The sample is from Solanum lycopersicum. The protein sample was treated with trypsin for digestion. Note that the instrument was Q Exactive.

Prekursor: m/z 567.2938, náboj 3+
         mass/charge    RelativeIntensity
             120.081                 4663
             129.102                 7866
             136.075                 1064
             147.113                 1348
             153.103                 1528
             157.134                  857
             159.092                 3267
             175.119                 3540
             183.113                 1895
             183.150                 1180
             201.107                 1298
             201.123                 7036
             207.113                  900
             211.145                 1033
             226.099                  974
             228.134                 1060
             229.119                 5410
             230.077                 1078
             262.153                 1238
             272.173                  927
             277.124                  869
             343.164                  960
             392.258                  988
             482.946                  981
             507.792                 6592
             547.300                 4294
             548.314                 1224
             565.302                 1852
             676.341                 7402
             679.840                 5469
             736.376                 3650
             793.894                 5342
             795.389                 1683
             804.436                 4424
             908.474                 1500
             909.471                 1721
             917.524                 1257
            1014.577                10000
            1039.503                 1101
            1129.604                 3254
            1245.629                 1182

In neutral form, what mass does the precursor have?
M = (m/z − 1.00728) × 3 = 1698.860 Da.

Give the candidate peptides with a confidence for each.
  LDLNDDPLKEWVSR	99%

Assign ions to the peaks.
ion	m/z
imm(W)	159.092
y1+	175.119
int. PL-CO	183.150
a2+	201.123
int. PL	211.145
int. LN	228.134
b2+	229.119
int. ND	230.077
y2+	262.153
int. DLN	343.164
y8++	507.792
y4+	547.300
y9++	565.302
y5+	676.341
y11++	679.840
y12++	736.376
y13++	793.894
y6+	804.436
y7+	917.524
y8+	1014.577
y9+	1129.604

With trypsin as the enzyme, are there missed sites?
Uncut after K9; total 1.

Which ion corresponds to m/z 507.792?
The ion y8++ gives the peak at m/z 507.792; it corresponds to the last 8 residues (PLKEWVSR), charge 2+.

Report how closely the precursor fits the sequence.
The expected m/z is 567.2932, making the error +1.1 ppm.